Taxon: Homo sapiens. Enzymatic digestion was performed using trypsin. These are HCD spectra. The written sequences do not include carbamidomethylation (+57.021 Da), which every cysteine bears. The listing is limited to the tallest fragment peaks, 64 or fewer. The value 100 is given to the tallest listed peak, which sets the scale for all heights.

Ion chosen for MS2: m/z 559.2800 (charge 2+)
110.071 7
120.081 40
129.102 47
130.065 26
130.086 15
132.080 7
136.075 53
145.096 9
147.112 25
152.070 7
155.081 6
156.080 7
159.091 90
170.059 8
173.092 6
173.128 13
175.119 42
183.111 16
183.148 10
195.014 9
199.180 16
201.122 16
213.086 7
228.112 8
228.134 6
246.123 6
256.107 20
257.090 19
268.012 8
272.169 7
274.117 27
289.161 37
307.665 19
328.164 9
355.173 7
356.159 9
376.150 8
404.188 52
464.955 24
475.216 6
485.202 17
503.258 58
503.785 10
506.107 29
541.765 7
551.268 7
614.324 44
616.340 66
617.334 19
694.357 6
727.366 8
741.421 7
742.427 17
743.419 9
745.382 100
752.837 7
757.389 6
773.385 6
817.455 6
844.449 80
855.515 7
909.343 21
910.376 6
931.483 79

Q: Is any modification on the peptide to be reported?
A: No, nothing to report.

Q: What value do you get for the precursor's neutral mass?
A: By the relation M = (m/z − 1.00728) × 2, M is 1116.545 Da.

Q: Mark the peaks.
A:
- Imm-W, 159.09
- y1, 175.12
- a2, 246.12
- b2-18, 256.11
- b2, 274.12
- b3-18, 355.17
- y3, 404.19
- y4, 503.26
- y5, 616.34
- y6-18, 727.37
- y6, 745.38
- y7, 844.45
- y8, 931.48

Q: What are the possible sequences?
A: WSVELVNDR (probable, 90%)

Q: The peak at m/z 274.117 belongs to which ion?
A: m/z 274.117 is b2: the first 2 residues (WS), charge 1+.

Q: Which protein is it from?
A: Tubby-related protein 4 (TULP4, Q9NRJ4), residues 116 to 124.

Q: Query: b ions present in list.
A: b2.